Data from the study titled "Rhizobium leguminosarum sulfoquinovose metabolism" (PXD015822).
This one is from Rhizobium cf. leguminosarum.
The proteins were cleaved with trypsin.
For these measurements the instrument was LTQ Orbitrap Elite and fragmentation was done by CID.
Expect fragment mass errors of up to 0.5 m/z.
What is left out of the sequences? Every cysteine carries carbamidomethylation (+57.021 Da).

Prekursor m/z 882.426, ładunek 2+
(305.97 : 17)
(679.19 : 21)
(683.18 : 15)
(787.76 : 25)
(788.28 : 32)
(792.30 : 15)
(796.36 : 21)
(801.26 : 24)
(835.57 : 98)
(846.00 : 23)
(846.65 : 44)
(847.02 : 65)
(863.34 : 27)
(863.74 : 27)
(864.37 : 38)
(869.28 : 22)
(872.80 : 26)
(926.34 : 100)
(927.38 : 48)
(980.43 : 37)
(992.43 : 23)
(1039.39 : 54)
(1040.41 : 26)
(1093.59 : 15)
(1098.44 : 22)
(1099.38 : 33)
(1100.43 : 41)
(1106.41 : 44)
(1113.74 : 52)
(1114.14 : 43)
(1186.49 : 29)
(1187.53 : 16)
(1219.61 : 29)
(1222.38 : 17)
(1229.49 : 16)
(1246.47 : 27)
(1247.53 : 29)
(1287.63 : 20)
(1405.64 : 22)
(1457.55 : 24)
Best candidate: ATSVGEINEAIM(ox)AAAN(deam)GK
Probability: 90%
Not ruled out: none
Share of listed intensity explained: 20%
Neutral mass: 1762.837 Da
Annotated peaks: y7 679.19, y8 792.30, y16^2 796.36, y17^2 847.02, y9 863.34, y10 992.43, y11 1106.41, y12 1219.61, y14 1405.64